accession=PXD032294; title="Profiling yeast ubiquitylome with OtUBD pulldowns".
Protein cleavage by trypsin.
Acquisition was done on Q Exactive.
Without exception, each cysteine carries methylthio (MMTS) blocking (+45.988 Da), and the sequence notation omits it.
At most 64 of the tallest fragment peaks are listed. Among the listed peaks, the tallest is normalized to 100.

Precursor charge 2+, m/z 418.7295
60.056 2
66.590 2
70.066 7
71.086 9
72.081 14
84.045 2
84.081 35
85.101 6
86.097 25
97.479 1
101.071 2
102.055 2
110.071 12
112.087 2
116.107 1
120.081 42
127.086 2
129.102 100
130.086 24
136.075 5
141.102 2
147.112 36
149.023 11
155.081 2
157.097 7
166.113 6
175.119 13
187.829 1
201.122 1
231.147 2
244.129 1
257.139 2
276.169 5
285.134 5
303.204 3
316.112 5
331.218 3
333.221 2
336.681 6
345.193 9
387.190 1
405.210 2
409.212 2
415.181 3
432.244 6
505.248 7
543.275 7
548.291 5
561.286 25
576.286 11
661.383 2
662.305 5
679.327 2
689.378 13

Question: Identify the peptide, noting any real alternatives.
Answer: FKEEGVK [99%]

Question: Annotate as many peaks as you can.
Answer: 147.11 y1 | 303.20 y3 | 432.24 y4 | 561.29 y5 | 689.38 y6 | 345.19 y6^2 | 276.17 b2 | 405.21 b3 | 129.10 y1-H2O | 130.09 y1-NH3 | 543.28 y5-H2O | 336.68 y6-NH3^2 | 316.11 internal-EEG | 415.18 internal-EEGV | 72.08 imm(V) | 84.05 imm(E-H2O) | 84.08 imm(K-NH3) | 102.06 imm(E) | 120.08 imm(F)

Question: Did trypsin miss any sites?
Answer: Missed cleavages: 1; C-terminal to K2.